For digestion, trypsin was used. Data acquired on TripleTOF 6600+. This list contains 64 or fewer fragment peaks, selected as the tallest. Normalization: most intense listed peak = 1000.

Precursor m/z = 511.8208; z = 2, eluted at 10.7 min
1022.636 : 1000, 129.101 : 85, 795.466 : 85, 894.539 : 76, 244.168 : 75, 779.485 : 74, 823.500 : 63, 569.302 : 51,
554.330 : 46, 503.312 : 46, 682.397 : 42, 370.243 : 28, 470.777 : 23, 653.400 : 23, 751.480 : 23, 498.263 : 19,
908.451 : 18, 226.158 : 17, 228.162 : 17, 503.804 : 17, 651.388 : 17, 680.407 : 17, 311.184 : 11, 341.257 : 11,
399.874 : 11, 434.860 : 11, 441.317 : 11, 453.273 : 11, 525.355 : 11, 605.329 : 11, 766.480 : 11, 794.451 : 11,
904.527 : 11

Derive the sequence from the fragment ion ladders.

The 2+ precursor at m/z 511.8208 corresponds to a neutral mass of 1021.627 Da.

Beginning at water plus a proton (19.018), read the y ions from the C-terminus:
y2 244.168: +225.150 = possibly K + P (order not shown)
y(n) 554.330: +310.162 = a gap that this step does not resolve
y(n) 653.400: +99.070 = V
y(n) 766.480: +113.080 = L/I
y(n) 823.500: +57.020 = G
y(n) 894.539: +71.039 = A
End of the y ladder to MH+: 128.10 = K

The b ladder begins at 1.007 (a proton) and is read from the N-terminus:
b(n) 370.243: +369.236 = a gap that this step does not resolve
b(n) 680.407: +310.164 = a gap that this step does not resolve
b(n) 779.485: +99.078 = V
MH+ - H2O - last b ion: 225.14 = possibly K + P (order not shown)

Joining the ladders at b 680.407 and y 554.330: 211.10 = possibly N + P (order not shown)

Together the steps give KAGLV(211.10 Da)V(225.150 Da), with each open stretch written as its mass. Read L as L or I.

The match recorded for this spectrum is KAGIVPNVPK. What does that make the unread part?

Gap 211.10 -> PN (211.096)
Gap 225.150 -> PK (225.148)
The whole peptide comes to 1021.628 Da, against 1021.627 measured.

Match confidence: 99%
Assigned peaks:
m/z 244.168: y2
m/z 554.330: y5
m/z 653.400: y6
m/z 766.480: y7
m/z 823.500: y8
m/z 894.539: y9
m/z 370.243: b4
m/z 680.407: b7
m/z 779.485: b8
m/z 129.101: y1-H2O
m/z 226.158: b5-H2O++
m/z 751.480: a8
m/z 503.312: parent-NH3++
m/z 1022.636: parent